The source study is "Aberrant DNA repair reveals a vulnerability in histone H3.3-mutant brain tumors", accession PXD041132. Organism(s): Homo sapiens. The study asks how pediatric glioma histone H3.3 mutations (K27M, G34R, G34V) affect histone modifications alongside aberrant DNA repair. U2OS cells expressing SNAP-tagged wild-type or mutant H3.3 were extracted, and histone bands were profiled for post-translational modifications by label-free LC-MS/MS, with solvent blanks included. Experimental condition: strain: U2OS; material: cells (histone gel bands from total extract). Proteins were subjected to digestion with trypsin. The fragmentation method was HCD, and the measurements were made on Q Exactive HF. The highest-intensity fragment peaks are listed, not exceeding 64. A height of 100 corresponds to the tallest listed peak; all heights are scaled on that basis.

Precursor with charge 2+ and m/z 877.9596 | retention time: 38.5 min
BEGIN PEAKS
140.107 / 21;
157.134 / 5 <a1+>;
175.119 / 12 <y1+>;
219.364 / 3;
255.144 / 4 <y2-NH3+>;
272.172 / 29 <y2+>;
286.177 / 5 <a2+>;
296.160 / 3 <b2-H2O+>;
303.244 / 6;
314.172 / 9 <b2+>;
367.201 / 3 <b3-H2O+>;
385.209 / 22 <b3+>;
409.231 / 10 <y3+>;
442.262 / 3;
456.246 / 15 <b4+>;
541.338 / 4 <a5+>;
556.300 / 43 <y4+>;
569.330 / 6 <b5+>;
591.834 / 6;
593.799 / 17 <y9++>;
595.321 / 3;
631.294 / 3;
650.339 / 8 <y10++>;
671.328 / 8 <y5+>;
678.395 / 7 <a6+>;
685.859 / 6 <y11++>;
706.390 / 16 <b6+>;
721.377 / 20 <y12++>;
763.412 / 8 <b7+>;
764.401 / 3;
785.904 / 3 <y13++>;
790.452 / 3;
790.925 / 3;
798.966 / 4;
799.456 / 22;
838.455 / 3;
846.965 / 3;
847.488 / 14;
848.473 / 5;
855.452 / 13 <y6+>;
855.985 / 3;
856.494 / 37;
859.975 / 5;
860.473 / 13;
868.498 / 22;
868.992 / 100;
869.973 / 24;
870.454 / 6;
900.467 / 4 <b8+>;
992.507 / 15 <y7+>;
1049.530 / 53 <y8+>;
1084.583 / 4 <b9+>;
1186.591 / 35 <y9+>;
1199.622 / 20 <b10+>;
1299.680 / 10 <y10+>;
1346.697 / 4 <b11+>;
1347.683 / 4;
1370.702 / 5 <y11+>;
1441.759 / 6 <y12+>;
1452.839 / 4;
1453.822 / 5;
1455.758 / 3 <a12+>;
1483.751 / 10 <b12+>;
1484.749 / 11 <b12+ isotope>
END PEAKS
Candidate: [Propionyl]-KEAALHGHK[Propionyl]DFHPR
Assignment confidence: moderate
Lower-ranked matches: K[Propionyl]EAALHGHK[Propionyl]DFHPR, very weak
Protein's organism: Homo sapiens